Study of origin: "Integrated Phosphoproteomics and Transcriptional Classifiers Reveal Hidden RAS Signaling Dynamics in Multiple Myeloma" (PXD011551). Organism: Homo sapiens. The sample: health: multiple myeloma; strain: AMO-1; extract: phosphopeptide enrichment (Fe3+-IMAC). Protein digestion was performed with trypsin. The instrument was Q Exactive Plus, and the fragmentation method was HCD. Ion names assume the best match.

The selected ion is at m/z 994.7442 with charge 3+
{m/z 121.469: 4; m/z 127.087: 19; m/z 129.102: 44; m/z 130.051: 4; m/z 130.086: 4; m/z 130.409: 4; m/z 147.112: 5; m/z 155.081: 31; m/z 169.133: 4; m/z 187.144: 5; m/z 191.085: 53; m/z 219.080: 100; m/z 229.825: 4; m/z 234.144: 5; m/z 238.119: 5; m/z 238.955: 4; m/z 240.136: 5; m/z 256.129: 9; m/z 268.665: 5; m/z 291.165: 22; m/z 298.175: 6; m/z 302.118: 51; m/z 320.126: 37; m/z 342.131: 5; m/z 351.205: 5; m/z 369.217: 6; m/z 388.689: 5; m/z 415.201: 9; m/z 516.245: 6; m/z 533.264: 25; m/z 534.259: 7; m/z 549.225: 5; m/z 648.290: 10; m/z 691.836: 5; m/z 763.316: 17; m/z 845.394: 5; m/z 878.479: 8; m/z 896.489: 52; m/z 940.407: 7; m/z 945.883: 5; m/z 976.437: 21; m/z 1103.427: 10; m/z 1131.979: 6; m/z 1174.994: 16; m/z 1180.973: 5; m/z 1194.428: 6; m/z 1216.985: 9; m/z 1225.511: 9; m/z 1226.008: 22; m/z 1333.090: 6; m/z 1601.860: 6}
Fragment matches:
m/z 219.080: b2
m/z 191.085: a2
m/z 302.118: b3-H2O
m/z 129.102: y1-H2O
m/z 320.126: b3
m/z 155.081: b2-CH4SO
m/z 533.264: y5
m/z 1226.008: y23-H3PO4²⁺ 13C
m/z 291.165: y3
m/z 763.316: y7
m/z 1174.994: y22-H3PO4²⁺
m/z 648.290: y6
m/z 1225.511: y23-H3PO4²⁺
m/z 256.129: b3-CH4SO
m/z 415.201: b4-H2O
m/z 534.259: b5
m/z 1194.428: y11-H3PO4
m/z 516.245: b5-H2O
m/z 147.112: y1
m/z 234.144: y2
m/z 945.883: y17-H3PO4²⁺
m/z 130.086: y1-NH3
Best hit: M(ox)ATLTSGGEKPNKDLES(ph)C(cam)SDDDNQGSK selected as M+2 (50%); or M(ox)ATLTSGGEKPNKDLESC(cam)S(ph)DDDNQGSK selected as M+2 (40%)
Precursor neutral mass: 2981.211 Da (M+2 peak)